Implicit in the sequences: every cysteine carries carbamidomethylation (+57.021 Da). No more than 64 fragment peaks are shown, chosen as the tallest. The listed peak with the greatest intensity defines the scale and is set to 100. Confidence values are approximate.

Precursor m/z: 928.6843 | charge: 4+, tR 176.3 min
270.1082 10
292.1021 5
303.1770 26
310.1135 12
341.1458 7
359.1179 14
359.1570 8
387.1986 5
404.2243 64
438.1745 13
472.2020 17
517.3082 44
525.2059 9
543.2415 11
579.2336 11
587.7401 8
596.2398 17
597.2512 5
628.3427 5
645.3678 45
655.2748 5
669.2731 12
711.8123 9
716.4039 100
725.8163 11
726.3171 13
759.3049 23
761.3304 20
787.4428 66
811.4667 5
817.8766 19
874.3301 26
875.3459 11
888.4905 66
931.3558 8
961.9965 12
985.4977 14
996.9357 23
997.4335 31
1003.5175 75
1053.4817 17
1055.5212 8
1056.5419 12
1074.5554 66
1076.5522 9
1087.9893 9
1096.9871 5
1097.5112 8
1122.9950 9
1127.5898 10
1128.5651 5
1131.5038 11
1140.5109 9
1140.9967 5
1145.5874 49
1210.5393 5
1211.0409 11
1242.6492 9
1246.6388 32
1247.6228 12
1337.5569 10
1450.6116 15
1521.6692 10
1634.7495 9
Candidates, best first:
- GHDQSAYDGKDYIALNEDLSSWTAADTAAQITQR, very high
Chemical formula: C158H239N45O59 | Monoisotopic mass: 3710.7085 Da | Matched intensity: 88% | Observed mass: 3710.708 Da | Stretches of unproven order: G1-D3, K10-D11, N16-D18, Q33-R34
Explained peaks:
ion	m/z
b(3)-H2O	292.1021
y(2)	303.1770
b(3)	310.1135
NED internal	359.1179
TAAD internal	359.1570
y(3)-NH3	387.1986
y(3)	404.2243
b(4)	438.1745
LNED internal	472.2020
y(4)	517.3082
b(5)	525.2059
b(11)-NH3(2+)	579.2336
b(11)(2+)	587.7401
b(6)	596.2398
y(5)-NH3	628.3427
y(5)	645.3678
b(12)(2+)	669.2731
y(6)	716.4039
b(13)(2+)	725.8163
b(13)(2+)+i	726.3171
b(7)	759.3049
b(14)(2+)	761.3304
y(7)	787.4428
b(15)(2+)	817.8766
b(8)	874.3301
y(8)	888.4905
b(9)	931.3558
y(9)-H2O	985.4977
b(18)(2+)	996.9357
b(18)(2+)+i	997.4335
y(9)	1003.5175
b(19)(2+)	1053.4817
y(10)-H2O	1056.5419
y(10)	1074.5554
b(20)-H2O(2+)	1087.9893
b(20)(2+)	1096.9871
y(11)-H2O	1127.5898
y(11)-NH3	1128.5651
b(21)-H2O(2+)	1131.5038
b(21)(2+)	1140.5109
y(11)	1145.5874
y(12)	1246.6388
b(12)	1337.5569
b(13)	1450.6116
b(14)	1521.6692
b(15)	1634.7495

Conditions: Sample organism: Homo sapiens. Fragmentation was carried out by HCD.